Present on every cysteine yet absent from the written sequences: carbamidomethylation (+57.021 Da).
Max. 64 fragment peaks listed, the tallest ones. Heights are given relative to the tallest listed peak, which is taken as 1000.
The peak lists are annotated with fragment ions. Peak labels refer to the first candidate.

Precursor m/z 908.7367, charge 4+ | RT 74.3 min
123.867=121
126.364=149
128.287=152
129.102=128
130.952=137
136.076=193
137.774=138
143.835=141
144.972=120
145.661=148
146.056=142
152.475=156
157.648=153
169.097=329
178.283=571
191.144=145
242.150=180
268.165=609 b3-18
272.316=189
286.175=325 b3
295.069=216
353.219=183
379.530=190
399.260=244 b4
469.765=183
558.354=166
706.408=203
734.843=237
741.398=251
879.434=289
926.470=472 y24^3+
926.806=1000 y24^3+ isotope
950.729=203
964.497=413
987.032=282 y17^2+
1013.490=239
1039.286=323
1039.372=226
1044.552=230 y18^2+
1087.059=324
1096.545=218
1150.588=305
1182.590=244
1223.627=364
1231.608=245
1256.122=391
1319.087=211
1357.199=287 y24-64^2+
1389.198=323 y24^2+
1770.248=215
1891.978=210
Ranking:
1. ATLLIETLPAVFQM[Oxidation]DEILHALRDHIVGLNCGR	toss-up
Observed mass: 3630.918 Da

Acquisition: The sample was sourced from Escherichia coli. Escherichia coli K12 cells were grown with the photo-reactive amino acid photo-leucine and UV crosslinked in vivo; the membrane fraction was digested and crosslinked peptides enriched by strong cation exchange and size-exclusion chromatography. The crosslinks serve as distance restraints for AlphaLink, a modified AlphaFold2 that integrates experimental contacts into structure prediction. Conditions of this sample: run type: fraction series; strain: K12; material: cells; treatment: photo-leucine labelling and in-cell UV crosslinking; dose: 0.75 mM photo-leucine; time: 22 h growth; medium: M9 minimal medium with 0.2% glucose; extract: membrane fraction, crosslinked peptides enriched by SCX and SEC; fraction: SCX20_SEC6. Proteins were subjected to digestion with trypsin. Note that the instrument was Orbitrap Fusion Lumos.